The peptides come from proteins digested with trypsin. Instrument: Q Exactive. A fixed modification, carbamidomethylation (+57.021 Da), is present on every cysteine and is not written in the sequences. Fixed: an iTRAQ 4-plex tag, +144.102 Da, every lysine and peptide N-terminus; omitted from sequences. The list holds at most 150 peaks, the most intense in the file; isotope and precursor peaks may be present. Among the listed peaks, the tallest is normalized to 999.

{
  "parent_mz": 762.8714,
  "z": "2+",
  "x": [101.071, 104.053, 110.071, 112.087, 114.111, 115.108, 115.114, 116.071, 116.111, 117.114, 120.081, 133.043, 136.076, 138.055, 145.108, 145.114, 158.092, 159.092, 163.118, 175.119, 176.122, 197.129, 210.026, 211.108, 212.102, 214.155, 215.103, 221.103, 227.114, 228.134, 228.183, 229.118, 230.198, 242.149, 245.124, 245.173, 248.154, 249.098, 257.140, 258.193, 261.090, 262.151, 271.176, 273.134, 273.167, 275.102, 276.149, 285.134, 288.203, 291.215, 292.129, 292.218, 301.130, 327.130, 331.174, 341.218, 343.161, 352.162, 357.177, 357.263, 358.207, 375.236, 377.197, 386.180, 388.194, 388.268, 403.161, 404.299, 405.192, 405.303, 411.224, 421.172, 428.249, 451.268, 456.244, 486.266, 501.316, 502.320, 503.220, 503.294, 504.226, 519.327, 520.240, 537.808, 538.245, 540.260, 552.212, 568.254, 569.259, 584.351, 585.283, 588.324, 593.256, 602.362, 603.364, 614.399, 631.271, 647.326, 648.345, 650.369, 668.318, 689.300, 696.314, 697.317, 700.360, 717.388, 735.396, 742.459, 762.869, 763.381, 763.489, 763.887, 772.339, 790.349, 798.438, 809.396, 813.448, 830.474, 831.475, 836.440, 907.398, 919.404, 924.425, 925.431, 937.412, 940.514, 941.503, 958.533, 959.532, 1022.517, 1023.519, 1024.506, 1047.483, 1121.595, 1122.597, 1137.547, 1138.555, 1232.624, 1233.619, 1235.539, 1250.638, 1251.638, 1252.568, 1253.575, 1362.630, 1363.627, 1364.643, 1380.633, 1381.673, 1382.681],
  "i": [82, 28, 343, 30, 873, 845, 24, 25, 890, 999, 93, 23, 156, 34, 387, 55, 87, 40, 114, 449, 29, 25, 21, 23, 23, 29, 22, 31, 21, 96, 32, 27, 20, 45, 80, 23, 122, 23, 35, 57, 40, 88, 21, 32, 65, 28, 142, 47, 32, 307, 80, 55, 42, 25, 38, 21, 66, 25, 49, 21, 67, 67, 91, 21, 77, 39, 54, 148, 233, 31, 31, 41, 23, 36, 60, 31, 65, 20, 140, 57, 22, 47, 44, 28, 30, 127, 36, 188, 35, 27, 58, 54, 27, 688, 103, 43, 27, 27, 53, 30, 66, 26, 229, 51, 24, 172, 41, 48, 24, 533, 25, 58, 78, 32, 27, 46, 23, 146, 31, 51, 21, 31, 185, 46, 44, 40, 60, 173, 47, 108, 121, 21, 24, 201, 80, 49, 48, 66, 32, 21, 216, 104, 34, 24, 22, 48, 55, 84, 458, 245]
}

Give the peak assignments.
y1 (175.119) | y2 (288.203) | y3 (451.268) | y4 (588.324) | y5 (735.396) | y6 (836.440) | y7 (1022.517) | y8 (1137.547) | y9 (1252.568) | b1 (273.167) | b2 (388.194) | b3 (503.220) | b4 (689.300) | b5 (790.349) | b6 (937.412) | y1-NH3 (158.092) | y2-NH3 (271.176) | y9-NH3 (1235.539) | b5-H2O (772.339) | b6-H2O (919.404) | a1 (245.173) | p++ (762.869) | internal TFH (386.180) | internal DWT (403.161) | imm Q (101.071) | imm H (110.071) | imm R-NH3 (112.087) | imm F (120.081) | imm Y (136.076) | imm W (159.092) | intact tag (145.108) | reporter ion (114.111) | reporter ion (115.108) | reporter ion (115.114) | reporter ion (116.111) | reporter ion (117.114) | y1 M+1 (176.122) | b3 M+1 (504.226) | y7 M+1 (1023.519) | y8 M+1 (1138.555) | y9 M+1 (1253.575)

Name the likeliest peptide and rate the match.
QDDWTFHYLR (very strong, 99%)

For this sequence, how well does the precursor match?
A theoretical m/z of 762.8712 puts the error at +0.2 ppm.

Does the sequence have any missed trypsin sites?
Zero missed sites.